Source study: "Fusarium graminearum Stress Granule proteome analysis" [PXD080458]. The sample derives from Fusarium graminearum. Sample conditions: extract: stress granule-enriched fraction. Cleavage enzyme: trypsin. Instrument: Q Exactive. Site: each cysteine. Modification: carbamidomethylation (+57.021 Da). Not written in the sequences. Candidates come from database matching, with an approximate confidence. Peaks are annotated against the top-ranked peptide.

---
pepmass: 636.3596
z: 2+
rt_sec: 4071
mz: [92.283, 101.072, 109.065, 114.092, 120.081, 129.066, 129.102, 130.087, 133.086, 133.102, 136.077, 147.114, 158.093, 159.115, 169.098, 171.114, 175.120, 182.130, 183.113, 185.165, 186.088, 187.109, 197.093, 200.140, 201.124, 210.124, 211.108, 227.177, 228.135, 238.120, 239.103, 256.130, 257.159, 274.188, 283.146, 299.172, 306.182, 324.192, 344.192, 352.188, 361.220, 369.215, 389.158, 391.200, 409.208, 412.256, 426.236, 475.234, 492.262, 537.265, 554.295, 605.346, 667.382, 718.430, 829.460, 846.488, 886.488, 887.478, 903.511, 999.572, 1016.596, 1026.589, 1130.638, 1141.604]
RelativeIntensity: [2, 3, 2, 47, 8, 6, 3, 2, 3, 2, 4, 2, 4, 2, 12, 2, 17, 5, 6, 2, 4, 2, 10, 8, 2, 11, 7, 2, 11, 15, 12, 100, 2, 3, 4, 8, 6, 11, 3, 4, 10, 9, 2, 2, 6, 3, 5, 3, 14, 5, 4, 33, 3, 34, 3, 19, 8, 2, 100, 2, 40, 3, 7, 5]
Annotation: y(8) (903.511); b(2) (256.130); a(1) (114.092); y(9) (1016.596); y(6) (718.430); y(5) (605.346); y(7) (846.488); y(1) (175.120); b(2)-18 (238.120); y(4) (492.262); int SV-18 (169.098); b(2)-17 (239.103); a(2) (228.135); y(3) (361.220); b(3) (369.215); int IGQ (299.172); y(8)-17 (886.488); y(10) (1130.638); b(4)-17 (409.208); b(4) (426.236); b(5)-17 (537.265); b(5) (554.295); int GQ (186.088); b(3)-17 (352.188); y(1)-17 (158.093); y(7)-17 (829.460); b(6) (667.382); y(4)-17 (475.234); int IGQI (412.256); y(3)-17 (344.192); y(2) (274.188); imm. Q (101.072); y(2)-17 (257.159); y(9)-17 (999.572); int IG (171.114); int SV (187.109); int SV-28 (159.115); int IL (227.177)
What it could be:
1) (ac)-VNIGQILMSVR (prob. 0.65)
Neutral mass: 1270.705 Da